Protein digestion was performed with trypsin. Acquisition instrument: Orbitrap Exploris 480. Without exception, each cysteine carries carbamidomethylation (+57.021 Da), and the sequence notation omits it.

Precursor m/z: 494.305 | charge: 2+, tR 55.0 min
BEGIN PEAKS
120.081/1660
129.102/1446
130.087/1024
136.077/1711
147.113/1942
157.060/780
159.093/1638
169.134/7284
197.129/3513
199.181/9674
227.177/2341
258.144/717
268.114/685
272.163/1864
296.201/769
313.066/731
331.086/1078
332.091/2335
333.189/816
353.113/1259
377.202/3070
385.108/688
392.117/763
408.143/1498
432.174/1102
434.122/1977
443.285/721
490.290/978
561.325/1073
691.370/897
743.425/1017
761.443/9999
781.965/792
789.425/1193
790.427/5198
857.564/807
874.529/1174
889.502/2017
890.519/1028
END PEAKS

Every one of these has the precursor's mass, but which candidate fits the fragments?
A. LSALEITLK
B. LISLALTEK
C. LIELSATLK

LISLALTEK, listed as B.

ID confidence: 0.99
Annotated peaks:
* 147.11 = y1
* 377.20 = y3
* 490.29 = y4
* 561.33 = y5
* 761.44 = y7
* 874.53 = y8
* 227.18 = b2
* 129.10 = y1-H2O
* 130.09 = y1-NH3
* 258.14 = y2-H2O
* 272.16 = y5-H2O++
* 743.43 = y7-H2O
* 296.20 = b3-H2O
* 199.18 = a2